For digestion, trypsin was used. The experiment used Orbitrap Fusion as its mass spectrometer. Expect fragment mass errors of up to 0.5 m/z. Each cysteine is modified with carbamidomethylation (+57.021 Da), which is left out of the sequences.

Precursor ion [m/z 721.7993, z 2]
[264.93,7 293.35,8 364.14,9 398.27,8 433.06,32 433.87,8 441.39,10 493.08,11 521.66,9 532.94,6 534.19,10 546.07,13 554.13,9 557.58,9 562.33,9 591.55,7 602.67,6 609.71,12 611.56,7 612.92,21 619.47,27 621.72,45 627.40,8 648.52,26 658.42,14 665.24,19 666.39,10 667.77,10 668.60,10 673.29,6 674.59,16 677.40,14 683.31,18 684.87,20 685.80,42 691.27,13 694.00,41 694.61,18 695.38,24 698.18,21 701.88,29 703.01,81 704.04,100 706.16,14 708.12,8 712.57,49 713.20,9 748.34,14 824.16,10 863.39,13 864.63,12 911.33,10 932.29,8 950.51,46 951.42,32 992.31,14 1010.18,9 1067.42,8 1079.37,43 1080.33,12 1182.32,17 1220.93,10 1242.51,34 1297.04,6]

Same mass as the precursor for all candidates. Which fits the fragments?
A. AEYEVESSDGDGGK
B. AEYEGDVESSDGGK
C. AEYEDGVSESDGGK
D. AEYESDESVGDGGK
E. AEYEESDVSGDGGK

Which one? D, AEYESDESVGDGGK. b and y ions matched to peaks: 11 for A, 10 for B, 10 for C, 17 for D and 13 for E.

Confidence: secure, 99%
Peak annotations:
712.57,precursor-H2O^2+
950.51,y10
621.72,y12^2+
1079.37,y11
1242.51,y12
433.06,y5
951.42,y10 isotope
619.47,y7
695.38,b6
1182.32,b11
992.31,b9-H2O
677.40,b6-H2O or y13-H2O^2+
748.34,y8
863.39,y9
1080.33,y11 isotope
493.08,b4
824.16,b7
911.33,b8
562.33,b5-H2O
364.14,b3
1067.42,b10
932.29,y10-H2O
433.87,y5 isotope